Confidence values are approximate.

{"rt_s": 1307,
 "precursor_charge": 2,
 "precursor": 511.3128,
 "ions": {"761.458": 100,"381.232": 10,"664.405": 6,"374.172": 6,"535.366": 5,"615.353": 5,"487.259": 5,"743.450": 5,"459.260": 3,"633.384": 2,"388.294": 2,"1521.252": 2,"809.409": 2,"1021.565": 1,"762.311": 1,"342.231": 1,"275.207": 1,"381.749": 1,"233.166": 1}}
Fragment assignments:
233.166: a2
275.207: y2
374.172: internal-PEF
381.232: y6++
388.294: y3
459.260: a4
487.259: b4
535.366: y4
615.353: internal-PEFIK
664.405: y5
743.450: y6-H2O
761.458: y6
Call: FIPEFIKK (0.99)
Theoretical neutral mass: 1020.6008 Da
Precursor error: +10.0 ppm
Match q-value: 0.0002
Precursor neutral mass: 1020.611 Da
Residues whose order the peaks leave open: F1-I2

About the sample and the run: The analysed material came from Phytophthora nicotianae. Experimental condition: material: zoospore flagella membrane fraction; time: zoospore stage; medium: V8 liquid medium, then 2% water agar for 7 days, zoospores released in water; extract: membrane-enriched (Mem-PER), SDS-PAGE gel band in-gel tryptic digest. Proteins were subjected to digestion with trypsin. MS instrument: timsTOF Pro.